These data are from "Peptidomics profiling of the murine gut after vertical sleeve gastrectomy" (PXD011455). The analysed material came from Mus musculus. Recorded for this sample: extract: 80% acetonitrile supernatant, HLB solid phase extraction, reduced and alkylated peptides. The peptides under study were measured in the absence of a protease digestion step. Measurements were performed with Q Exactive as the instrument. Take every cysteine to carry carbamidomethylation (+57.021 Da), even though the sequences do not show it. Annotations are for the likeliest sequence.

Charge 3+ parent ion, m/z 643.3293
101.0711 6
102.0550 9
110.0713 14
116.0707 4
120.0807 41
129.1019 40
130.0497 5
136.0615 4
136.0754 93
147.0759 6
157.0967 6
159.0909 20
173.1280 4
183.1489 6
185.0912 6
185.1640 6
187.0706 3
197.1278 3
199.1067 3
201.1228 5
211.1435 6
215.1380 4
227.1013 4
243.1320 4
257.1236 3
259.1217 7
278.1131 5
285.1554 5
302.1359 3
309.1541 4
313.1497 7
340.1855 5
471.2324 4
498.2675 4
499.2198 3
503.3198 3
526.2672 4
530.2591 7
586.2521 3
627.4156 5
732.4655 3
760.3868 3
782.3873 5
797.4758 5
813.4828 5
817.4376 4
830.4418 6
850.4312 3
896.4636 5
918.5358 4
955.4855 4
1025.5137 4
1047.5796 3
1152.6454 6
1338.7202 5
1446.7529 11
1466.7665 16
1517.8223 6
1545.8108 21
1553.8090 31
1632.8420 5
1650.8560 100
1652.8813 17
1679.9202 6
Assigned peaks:
  120.0807 F immonium
  136.0754 Y immonium
  157.0967 int PS-CO
  159.0909 W immonium
  185.0912 int PS
  278.1131 b3
  313.1497 int PSGA
  503.3198 y5
  732.4655 y7
  817.4376 y15-NH3^2
  918.5358 y8
  1047.5796 y9-H2O
  1152.6454 y10
  1338.7202 y11
  1466.7665 y13
  1553.8090 y14
  1632.8420 y15-H2O
  1650.8560 y15
Possible identities:
#1 GGYPSGAWSFWTKKGLVS | 90%
Modified residues: none | Chemical formula: C92H130N22O24 | Precursor mass error: +1.7 ppm | Matched intensity: 55% | Bonds covered: 8 of 17 | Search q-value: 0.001 | Protein: Cathepsin B (Ctsb, P10605) | Precursor neutral mass: 1926.966 Da | Order not shown by the fragments: G1-Y3, G6-A7, S9-F10, T12-K13, K14-S18